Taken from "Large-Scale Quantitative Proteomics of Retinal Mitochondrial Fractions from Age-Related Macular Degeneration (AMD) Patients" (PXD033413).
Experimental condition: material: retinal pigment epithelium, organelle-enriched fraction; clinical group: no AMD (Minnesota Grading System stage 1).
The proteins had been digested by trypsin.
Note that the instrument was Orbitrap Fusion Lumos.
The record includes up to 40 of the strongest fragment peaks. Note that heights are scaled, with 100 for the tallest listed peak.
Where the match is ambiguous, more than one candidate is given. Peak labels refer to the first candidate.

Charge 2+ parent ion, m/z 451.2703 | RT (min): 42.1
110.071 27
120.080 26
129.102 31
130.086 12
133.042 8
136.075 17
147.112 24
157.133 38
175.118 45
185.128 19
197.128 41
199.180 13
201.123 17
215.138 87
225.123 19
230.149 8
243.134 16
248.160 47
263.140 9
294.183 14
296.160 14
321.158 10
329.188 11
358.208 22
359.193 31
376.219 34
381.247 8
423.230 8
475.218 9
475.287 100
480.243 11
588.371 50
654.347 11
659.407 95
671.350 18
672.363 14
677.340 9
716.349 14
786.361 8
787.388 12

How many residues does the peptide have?
8 residues.

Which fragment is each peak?
129.10 [y1-H2O], 130.09 [y1-NH3], 147.11 [y1], 157.13 [internal LA-CO], 185.13 [internal LA], 215.14 [a2], 225.12 [b2-H2O], 230.15 [y2-H2O], 243.13 [b2], 248.16 [y2], 296.16 [b3-H2O], 358.21 [y3-H2O], 359.19 [y3-NH3], 376.22 [y3], 475.29 [y4], 588.37 [y5], 659.41 [y6]

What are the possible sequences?
  ELALVQTK (99%)

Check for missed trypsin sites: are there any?
Missed cleavages: none.

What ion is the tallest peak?
The ion y4 gives the peak at m/z 475.287; it corresponds to the last 4 residues (VQTK), charge 1+.